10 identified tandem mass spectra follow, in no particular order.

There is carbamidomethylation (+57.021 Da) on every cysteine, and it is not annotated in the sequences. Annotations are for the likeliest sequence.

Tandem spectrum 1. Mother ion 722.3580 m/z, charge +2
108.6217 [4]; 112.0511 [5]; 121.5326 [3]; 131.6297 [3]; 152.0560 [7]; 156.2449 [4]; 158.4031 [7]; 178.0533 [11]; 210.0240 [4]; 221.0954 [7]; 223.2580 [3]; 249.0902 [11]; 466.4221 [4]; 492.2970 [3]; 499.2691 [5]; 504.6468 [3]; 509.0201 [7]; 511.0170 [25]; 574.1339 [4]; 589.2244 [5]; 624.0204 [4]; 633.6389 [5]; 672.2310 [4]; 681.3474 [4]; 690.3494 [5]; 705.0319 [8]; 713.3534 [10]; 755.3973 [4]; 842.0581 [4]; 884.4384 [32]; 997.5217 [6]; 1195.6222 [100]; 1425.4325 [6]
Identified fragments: 755.3973 y6, 884.4384 y7, 997.5217 y8, 499.2691 y8^2, 1195.6222 y10, 249.0902 b2, 221.0954 a2, 713.3534 precursor-H2O^2
Candidates, best first:
#1 M(ox)TPTIELICGHR (prob. 90%)
Elemental formula: C60H102N18O19S2; Monoisotopic mass: 1442.7010 Da; Bonds covered: 4 of 11; Stretches of unproven order: M1-T2, P3-T4, L7-R12

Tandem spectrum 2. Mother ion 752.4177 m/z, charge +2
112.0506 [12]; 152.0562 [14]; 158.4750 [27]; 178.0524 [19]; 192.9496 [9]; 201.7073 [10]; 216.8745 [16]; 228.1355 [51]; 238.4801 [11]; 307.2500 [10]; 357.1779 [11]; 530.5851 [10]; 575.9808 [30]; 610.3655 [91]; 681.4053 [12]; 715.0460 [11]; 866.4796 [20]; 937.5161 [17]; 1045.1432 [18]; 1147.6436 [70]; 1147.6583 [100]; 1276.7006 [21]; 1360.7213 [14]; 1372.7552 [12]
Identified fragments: 610.3655 y5, 681.4053 y6, 866.4796 y8, 937.5161 y9, 1147.6583 y11, 1276.7006 y12, 228.1355 b2, 357.1779 b3
Candidates, best first:
#1 VQEPLAANAPPQLR (prob. 90%)
Elemental formula: C66H110N20O20; Monoisotopic mass: 1502.8205 Da; Bonds covered: 6 of 13; Stretches of unproven order: V1-Q2, P4-L5, A7-N8, P10-R14

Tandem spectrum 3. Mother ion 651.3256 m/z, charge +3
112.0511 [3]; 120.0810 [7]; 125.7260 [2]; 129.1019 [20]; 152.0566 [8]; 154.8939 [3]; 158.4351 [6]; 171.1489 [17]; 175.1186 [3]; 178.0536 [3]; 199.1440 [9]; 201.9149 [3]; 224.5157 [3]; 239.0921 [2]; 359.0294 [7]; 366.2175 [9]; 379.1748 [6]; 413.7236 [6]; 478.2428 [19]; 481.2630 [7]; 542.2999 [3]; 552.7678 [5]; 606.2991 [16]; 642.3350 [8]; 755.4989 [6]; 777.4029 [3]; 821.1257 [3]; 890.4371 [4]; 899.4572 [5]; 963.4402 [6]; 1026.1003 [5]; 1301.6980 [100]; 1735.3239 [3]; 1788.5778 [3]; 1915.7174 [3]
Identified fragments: 175.1186 y1, 379.1748 y3, 478.2428 y4, 606.2991 y5, 963.4402 y8, 890.4371 b8, 552.7678 b10^2, 542.2999 y5-CH4SO, 899.4572 y8-CH4SO, 120.0810 immonium F
Candidates, best first:
#1 VPKDVFM(ox)GVDELQVGM(ox)R (prob. 90%)
Elemental formula: C84H138N22O27S2; Monoisotopic mass: 1950.9543 Da; Bonds covered: 7 of 16; Stretches of unproven order: V1-G8, E11-L12, G15-M16

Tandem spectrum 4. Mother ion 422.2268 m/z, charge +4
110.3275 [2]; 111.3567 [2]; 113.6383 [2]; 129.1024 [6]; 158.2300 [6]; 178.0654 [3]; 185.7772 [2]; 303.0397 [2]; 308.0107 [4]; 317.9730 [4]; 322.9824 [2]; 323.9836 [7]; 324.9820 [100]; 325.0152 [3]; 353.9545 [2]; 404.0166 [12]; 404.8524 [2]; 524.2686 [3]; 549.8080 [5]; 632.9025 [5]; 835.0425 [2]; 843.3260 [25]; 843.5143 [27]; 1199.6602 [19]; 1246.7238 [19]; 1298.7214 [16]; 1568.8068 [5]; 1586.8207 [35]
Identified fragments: 549.8080 y10^2, 1199.6602 y11, 1298.7214 y12, 1586.8207 y14, 1568.8068 y14-H2O
Candidates, best first:
#1 VCQVTGKRPVTGNNR (prob. 90%)
Elemental formula: C68H120N26O22S; Monoisotopic mass: 1684.8791 Da; Bonds covered: 4 of 14; Stretches of unproven order: C2-Q3, G6-R15

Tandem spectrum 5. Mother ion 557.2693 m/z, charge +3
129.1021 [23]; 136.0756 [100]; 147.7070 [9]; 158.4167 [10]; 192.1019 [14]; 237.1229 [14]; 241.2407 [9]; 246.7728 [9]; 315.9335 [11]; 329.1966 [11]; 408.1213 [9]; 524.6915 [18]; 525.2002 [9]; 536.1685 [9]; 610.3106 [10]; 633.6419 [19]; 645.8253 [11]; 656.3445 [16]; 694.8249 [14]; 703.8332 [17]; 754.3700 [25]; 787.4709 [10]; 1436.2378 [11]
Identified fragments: 329.1966 y3, 656.3445 y7, 610.3106 y12^2, 645.8253 y13^2, 694.8249 y14-NH3^2, 237.1229 a2, 136.0756 immonium Y
Candidates, best first:
#1 YTDATGKNYGAAQPGR (prob. 90%)
Elemental formula: C71H108N22O25; Monoisotopic mass: 1668.7856 Da; Bonds covered: 4 of 15; Stretches of unproven order: Y1-D3, T5-Y9, G10-Q13, P14-R16

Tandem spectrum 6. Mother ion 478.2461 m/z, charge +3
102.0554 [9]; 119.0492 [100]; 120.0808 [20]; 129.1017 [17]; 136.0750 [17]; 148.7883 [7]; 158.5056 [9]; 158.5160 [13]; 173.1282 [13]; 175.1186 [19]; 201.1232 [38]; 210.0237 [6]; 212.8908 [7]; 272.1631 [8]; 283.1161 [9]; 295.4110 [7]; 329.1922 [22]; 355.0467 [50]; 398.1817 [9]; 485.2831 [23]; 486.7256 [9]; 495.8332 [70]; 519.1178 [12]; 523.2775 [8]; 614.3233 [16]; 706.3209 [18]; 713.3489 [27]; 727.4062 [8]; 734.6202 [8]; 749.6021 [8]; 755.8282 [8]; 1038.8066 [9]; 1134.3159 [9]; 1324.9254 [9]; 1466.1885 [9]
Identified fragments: 175.1186 y1, 329.1922 y3, 485.2831 y5, 614.3233 y6, 727.4062 y7, 706.3209 b7, 102.0554 immonium E, 136.0750 immonium Y
Candidates, best first:
#1 SPMYAGVIEGVGPR (prob. 90%)
Elemental formula: C63H101N17O19S; Monoisotopic mass: 1431.7180 Da; Bonds covered: 5 of 13; Stretches of unproven order: S1-V7, G10-V11, G12-P13

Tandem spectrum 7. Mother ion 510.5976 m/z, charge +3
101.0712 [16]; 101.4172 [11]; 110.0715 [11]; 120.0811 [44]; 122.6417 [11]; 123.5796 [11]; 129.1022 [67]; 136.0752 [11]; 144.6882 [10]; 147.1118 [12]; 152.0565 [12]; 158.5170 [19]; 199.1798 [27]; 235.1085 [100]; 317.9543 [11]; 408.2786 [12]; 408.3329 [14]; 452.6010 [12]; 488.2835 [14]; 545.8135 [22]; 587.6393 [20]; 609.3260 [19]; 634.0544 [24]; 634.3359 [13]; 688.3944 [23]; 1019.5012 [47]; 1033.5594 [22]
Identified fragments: 147.1118 y1, 488.2835 y5, 688.3944 y7, 1033.5594 y10, 634.3359 y12^2, 129.1022 y1-H2O, 235.1085 a2, 110.0715 immonium H, 120.0811 immonium F
Candidates, best first:
#1 DFPHLTMSINGGIK (prob. 90%)
Elemental formula: C68H108N18O20S; Monoisotopic mass: 1528.7708 Da; Bonds covered: 5 of 13; Stretches of unproven order: D1-F2, P3-H4, L5-M7, S8-I9, N10-I13

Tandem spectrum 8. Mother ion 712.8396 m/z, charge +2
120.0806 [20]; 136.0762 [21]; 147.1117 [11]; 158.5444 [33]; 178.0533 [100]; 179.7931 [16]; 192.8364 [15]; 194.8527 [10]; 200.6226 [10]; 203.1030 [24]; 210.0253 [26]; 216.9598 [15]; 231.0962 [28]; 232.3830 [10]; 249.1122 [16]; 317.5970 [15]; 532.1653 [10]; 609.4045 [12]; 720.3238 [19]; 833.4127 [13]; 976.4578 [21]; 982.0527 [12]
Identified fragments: 720.3238 y6, 833.4127 y7, 231.0962 b2, 976.4578 b8, 203.1030 a2, 120.0806 immonium F
Candidates, best first:
#1 TETM(ox)ILRDPFDA (prob. 90%)
Elemental formula: C61H97N15O22S; Monoisotopic mass: 1423.6653 Da; Bonds covered: 4 of 11; Stretches of unproven order: T1-E2, T3-I5, R7-D8, P9-A12

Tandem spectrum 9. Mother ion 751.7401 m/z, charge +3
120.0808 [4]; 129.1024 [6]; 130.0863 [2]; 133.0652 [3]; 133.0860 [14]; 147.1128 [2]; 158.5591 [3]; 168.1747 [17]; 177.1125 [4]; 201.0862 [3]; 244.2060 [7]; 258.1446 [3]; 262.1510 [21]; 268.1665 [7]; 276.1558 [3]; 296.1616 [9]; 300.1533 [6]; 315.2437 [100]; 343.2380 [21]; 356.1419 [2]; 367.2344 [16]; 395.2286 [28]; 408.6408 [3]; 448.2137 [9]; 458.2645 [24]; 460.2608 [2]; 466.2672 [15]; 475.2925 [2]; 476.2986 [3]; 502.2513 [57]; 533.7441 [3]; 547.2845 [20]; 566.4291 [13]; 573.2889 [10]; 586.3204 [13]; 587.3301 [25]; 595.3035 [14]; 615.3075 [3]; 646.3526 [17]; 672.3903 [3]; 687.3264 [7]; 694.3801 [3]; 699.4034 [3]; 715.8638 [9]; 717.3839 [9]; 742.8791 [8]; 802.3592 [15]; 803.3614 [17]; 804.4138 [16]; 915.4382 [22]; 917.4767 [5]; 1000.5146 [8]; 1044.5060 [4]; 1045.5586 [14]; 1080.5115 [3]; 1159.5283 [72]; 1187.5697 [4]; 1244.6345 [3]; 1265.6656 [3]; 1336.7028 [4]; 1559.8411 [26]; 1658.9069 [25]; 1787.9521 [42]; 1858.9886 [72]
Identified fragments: 262.1510 y2, 448.2137 y4, 547.2845 y5, 646.3526 y6, 717.3839 y7, 804.4138 y8, 1045.5586 y11, 587.3301 y12^2, 672.3903 y14^2, 1559.8411 y16, 1658.9069 y17, 1787.9521 y18, 1858.9886 y19, 296.1616 b3, 395.2286 b4, 466.2672 b5, 595.3035 b6, 694.3801 b7, 1265.6656 b13, 1336.7028 b14, 268.1665 a3, 367.2344 a4, 201.0862 int AE, 258.1446 int SAV, 300.1533 int VAE
Candidates, best first:
#1 (pyro)-QAIVAEVSEVAKGALSAVVADSR (prob. 99%)
Elemental formula: C97H165N27O34; Monoisotopic mass: 2252.2012 Da; Bonds covered: 16 of 22; Stretches of unproven order: Q1-I3, S8-E9, V10-A11, A20-D21, S22-R23

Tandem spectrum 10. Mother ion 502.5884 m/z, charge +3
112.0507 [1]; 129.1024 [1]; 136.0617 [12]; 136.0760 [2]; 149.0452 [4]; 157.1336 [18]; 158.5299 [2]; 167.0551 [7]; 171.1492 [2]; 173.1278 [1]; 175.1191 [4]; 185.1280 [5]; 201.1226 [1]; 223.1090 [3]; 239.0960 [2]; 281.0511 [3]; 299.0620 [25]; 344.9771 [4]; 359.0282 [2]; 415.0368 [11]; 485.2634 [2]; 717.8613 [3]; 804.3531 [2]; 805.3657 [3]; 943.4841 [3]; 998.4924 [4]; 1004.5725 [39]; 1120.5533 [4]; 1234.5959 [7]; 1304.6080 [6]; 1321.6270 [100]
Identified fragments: 175.1191 y1, 1120.5533 y9, 1234.5959 y10, 1321.6270 y11, 717.8613 y12^2, 185.1280 b2, 1304.6080 y11-NH3, 157.1336 a2, 173.1278 int LS-CO, 201.1226 int LS
Candidates, best first:
#1 ALSNNMTRDTLNR (prob. 90%)
Elemental formula: C59H104N22O22S; Monoisotopic mass: 1504.7416 Da; Bonds covered: 5 of 12; Stretches of unproven order: N5-N12

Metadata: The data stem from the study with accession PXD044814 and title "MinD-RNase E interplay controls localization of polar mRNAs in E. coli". Taxon: Escherichia coli. The digestion used trypsin. Instrument for these spectra: Q Exactive Plus. Fragment peaks have been charge-reduced to 1+ wherever their charge could be determined.